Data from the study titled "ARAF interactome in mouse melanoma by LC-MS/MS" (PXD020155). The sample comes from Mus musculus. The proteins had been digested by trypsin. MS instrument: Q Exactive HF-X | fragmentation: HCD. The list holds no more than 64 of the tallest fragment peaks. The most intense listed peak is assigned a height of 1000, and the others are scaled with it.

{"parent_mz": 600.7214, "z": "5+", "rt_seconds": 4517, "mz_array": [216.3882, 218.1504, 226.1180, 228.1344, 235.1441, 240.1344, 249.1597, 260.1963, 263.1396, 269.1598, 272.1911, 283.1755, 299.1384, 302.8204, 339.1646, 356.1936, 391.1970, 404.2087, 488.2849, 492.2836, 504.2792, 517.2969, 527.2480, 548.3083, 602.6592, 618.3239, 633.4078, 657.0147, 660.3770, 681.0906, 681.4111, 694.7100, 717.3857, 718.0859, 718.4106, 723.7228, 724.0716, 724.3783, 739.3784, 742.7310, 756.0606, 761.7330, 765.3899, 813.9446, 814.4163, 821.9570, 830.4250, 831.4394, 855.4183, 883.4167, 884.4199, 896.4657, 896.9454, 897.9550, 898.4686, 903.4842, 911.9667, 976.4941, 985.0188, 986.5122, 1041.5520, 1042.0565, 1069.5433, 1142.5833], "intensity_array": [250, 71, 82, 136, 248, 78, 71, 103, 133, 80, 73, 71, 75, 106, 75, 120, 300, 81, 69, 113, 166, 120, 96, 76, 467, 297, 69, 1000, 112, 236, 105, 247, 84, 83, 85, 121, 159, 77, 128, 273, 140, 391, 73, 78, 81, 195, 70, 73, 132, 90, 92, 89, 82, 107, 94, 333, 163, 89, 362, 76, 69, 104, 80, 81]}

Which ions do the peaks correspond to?
y2 +LK: 260.1963
y4 +TM: 492.2836
y14(2+): 821.9570
y14(3+): 548.3083
y15(2+) +Y: 903.4842
y15(3+): 602.6592
y16(2+) +Y: 985.0188
y16(3+): 657.0147
y17(2+) +L: 1041.5520
y17(3+): 694.7100
y18(3+) +S: 723.7228
y19(3+) +G: 742.7310
y20(3+) +G: 761.7330
b2 +YV: 263.1396
b3 +Q: 391.1970
b4 +L: 504.2792
b5 +N: 618.3239
b6 +V: 717.3857
b8 +GG: 831.4394
y16-17(2+): 976.4941
b8-17: 814.4163
b19-17(2+): 1042.0565
a2: 235.1441
internal VQ: 228.1344
internal QLN: 356.1936
internal SLYY: 527.2480

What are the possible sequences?
YVQLNVGGSLYYTTVRALTRHDTMLK (confident)